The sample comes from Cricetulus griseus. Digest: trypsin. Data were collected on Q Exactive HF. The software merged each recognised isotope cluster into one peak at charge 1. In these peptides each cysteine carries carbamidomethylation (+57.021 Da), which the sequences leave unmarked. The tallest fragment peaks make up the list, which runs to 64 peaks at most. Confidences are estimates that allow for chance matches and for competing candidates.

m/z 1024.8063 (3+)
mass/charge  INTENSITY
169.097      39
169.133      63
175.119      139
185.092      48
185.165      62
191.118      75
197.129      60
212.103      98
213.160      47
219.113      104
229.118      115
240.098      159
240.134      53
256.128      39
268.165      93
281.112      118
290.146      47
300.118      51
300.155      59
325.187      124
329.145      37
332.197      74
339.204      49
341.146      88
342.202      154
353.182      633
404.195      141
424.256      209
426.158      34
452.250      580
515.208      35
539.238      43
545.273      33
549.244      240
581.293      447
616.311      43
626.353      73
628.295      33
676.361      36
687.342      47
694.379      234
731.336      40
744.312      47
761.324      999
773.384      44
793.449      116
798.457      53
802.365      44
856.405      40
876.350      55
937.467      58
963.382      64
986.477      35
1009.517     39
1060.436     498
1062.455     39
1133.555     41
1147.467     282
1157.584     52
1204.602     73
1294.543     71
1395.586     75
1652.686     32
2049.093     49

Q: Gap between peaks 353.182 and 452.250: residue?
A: The gap amounts to 99.068; the matching residue is valine (V) at residue mass 99.068.

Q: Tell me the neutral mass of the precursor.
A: Neutral mass = 3 × (m/z − 1.00728) = 3071.397 Da.

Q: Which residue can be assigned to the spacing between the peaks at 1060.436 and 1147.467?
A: The residue mass of serine (S) is 87.032, which matches the gap of 87.031.

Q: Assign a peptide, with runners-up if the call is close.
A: [Gln->pyro-Glu]-QQLVELVAEQADLEQTFSPSDPDCVDR
Certainty: 99%

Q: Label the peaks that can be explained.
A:
- y1, 175.119
- y2, 290.146
- y4, 549.244
- y6, 761.324
- y7, 876.350
- y8, 963.382
- y9, 1060.436
- y10, 1147.467
- y11, 1294.543
- y12, 1395.586
- y14, 1652.686
- b2, 240.098
- b3, 353.182
- b4, 452.250
- b5, 581.293
- b6, 694.379
- b7, 793.449
- b6-H2O, 676.361
- a2, 212.103
- a3, 325.187
- a4, 424.256
- internal-SP, 185.092
- internal-LV-CO, 185.165
- internal-LV, 213.160
- internal-VE, 229.118
- internal-PSD, 300.118
- internal-VAE, 300.155
- internal-AEQ, 329.145
- internal-LVE, 342.202

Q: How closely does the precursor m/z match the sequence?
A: Expected m/z 1024.8083; deviation -1.9 ppm.

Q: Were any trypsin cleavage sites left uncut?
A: No missed sites.

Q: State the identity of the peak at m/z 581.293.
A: m/z 581.293 represents b5, namely the first 5 residues (QQLVE), charge 1+.